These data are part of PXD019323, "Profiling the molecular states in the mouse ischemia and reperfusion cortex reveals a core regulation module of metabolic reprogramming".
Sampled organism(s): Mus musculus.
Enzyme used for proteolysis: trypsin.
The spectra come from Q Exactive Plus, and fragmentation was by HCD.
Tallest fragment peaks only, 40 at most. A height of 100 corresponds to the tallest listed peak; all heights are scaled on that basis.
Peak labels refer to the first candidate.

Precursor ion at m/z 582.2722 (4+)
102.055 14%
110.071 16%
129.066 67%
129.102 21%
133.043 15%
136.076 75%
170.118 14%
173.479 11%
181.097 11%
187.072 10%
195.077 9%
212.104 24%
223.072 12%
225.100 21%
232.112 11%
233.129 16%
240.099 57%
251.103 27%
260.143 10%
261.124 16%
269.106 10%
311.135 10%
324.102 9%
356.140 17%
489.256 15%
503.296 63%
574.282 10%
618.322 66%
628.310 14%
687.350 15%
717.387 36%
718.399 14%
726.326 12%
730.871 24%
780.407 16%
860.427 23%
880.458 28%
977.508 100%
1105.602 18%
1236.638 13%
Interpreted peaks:
| m/z | ion |
|---|---|
| 503.296 | y4 |
| 618.322 | y5 +D |
| 717.387 | y6 +V |
| 880.458 | y7 +Y |
| 977.508 | y8 +P |
| 489.256 | y8(2+) |
| 1105.602 | y9 +K |
| 1236.638 | y10 +M |
| 687.350 | y11(2+) +H |
| 730.871 | y12(2+) +S |
| 780.407 | y13(2+) +V |
| 860.427 | y14(2+) +C(cam) |
| 628.310 | y15(3+) +Y |
| 240.099 | b2-H2O |
| 311.135 | b3-H2O |
| 102.055 | a1 |
| 187.072 | internal AD |
| 225.100 | internal SH |
| 233.129 | internal PY-CO |
| 260.143 | internal MK |
| 261.124 | internal PY |
| 269.106 | internal HM |
| 324.102 | internal YC(cam) |
| 356.140 | internal SHM |
| 110.071 | Imm-H |
| 133.043 | Imm-C(cam) |
| 136.076 | Imm-Y |
Hits:
- EQADYC(cam)VSHMKPYVDGK(hib)GR - fairly confident
PTMs: carbamidomethylation on C6 and hydroxyisobutyrylation on K17
Elemental formula: C99H152N28O33S2
Theoretical neutral mass: 2325.0518 Da
Error: +3.4 ppm
Bonds covered: 12 of 18
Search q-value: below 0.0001
From protein: Spectrin alpha chain, non-erythrocytic 1 (Sptan1, P16546)
Location: 2436-2454
Taxon: Mus musculus